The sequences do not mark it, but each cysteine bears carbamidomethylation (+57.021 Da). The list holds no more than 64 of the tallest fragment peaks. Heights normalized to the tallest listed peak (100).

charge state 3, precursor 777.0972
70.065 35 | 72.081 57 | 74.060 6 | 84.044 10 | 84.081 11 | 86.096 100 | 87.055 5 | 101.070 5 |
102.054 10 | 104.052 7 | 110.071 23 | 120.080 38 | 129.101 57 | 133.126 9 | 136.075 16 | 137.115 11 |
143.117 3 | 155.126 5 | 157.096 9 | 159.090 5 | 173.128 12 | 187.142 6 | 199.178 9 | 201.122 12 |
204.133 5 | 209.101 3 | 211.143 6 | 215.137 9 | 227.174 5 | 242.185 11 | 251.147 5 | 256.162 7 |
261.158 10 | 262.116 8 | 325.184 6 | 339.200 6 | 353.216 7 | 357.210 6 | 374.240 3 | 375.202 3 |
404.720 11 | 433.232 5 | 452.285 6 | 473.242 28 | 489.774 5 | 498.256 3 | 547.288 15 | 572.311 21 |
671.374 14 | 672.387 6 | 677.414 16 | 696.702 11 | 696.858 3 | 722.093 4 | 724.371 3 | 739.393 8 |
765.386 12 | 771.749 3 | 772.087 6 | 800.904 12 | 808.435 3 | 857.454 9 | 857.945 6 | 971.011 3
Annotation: 473.24 is y4; 572.31 is y5 +V; 671.37 is y6 +V; 808.44 is y7 +H; 404.72 is y7++; 433.23 is y8++ +G; 489.77 is y9++ +L; 547.29 is y10++ +D; 696.86 is y13++ +LAD; 765.39 is y14++ +H; 800.90 is y15++ +A; 857.45 is y16++ +L; 971.01 is y18++ +NL; 696.70 is y19+++ +F; 739.39 is y20+++ +K; 242.19 is b2 +LK; 199.18 is int. LL-CO; 209.10 is int. AH; 227.17 is int. LL; 251.15 is int. HL; 262.12 is int. FN; 375.20 is int. FNL; 70.07 is immonium P; 72.08 is immonium V; 84.08 is immonium K-NH3; 86.10 is immonium L/I; 87.06 is immonium N; 110.07 is immonium H; 120.08 is immonium F
Shortlist: {"LKFNLLAHLADDLGHVVPNSR": 0.99}
Formula: C105H169N31O29
Calculated mass: 2328.2702 Da
Mass error: -0.2 ppm
Intensity explained: 61%
Species: Homo sapiens
Precursor neutral mass: 2328.270 Da
Order not shown by the fragments: N4-L5, L9-D11, P18-R21

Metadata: The sample material stems from Homo sapiens. Sample conditions: strain: U2OS; material: cells; method: SILAC labelling, Q Exactive. Digested with trypsin. Fragmentation type: HCD.